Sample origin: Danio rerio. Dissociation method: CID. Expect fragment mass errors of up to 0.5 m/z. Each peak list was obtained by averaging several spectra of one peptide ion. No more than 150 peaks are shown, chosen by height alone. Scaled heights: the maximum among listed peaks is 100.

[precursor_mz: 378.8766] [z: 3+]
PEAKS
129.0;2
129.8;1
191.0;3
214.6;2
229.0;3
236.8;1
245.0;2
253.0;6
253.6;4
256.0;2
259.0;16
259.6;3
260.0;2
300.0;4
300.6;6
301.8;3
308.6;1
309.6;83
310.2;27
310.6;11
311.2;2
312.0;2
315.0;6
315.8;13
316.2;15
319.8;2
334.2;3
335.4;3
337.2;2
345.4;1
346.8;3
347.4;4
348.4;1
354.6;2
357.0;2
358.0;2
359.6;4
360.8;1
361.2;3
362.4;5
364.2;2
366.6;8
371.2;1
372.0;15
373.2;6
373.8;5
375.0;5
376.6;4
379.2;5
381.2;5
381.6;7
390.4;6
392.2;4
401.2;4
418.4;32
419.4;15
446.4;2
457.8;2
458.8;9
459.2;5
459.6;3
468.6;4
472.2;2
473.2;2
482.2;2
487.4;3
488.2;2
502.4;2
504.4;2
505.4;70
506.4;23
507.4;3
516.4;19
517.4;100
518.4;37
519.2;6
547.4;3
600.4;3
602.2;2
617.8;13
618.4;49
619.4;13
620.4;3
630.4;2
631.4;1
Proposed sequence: KAFAVIDQDK [99%]
Mods: none | Molecular formula: C51H83N13O16 | Monoisotopic mass: 1133.6081 Da | Bond coverage: 4 of 9 | Stretches of unproven order: K1-F3, D7-K10
Peak identities: y4 505.4, y5 618.4, y5²⁺ 309.6, b3 347.4, b4 418.4, b5 517.4, b6²⁺ 316.2, y4 isotope 506.4, b5 isotope 518.4, y5 isotope 619.4